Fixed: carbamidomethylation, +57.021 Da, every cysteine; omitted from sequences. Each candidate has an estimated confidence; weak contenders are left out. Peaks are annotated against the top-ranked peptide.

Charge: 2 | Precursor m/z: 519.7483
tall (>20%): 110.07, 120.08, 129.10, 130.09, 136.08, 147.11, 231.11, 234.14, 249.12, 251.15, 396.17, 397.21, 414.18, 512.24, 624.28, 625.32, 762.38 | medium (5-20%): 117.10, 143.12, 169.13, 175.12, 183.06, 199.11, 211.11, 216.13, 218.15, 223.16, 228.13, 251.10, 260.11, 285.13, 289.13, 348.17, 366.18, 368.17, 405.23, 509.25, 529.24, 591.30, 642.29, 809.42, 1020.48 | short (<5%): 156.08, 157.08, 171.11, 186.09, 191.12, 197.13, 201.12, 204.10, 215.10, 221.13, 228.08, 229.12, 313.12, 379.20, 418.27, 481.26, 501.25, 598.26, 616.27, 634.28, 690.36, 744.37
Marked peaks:
mz,ion
110.07,immonium H
120.08,immonium F
129.10,y1-H2O
130.09,y1-NH3
136.08,immonium Y
147.11,y1
201.12,internal LD-CO
216.13,y2-H2O
223.16,internal HL-CO
229.12,internal LD
234.14,y2
249.12,a2
251.10,internal YS
251.15,internal HL
285.13,internal FH
366.18,internal HLD
379.20,y3-H2O
396.17,b3-H2O
397.21,y3
414.18,b3
509.25,b4-H2O
512.24,y4
529.24,internal HLDY
624.28,b5-H2O
625.32,y5
642.29,b5
744.37,y6-H2O
762.38,y6
Match: EFHLDYSK [secure, 99%]
Chemical formula: C48H67N11O15
Calculated monoisotopic mass: 1037.4818 Da
Precursor error: +0.2 ppm
Bond coverage: 6 of 7
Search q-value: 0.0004
Precursor neutral mass: 1037.482 Da
Order not fixed by the main ion series: E1-F2

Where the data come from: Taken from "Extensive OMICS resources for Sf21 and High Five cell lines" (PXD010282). Species listed for the study: Spodoptera frugiperda and Trichoplusia ni. Sample details: strain: Sf21; material: cells; extract: tryptic peptides, high pH reversed-phase prefractionated; method: MaxQuant Andromeda peak list, HCD FTMS. The proteins had been digested by trypsin. Charge deconvolution was applied to those fragments whose charge was readable.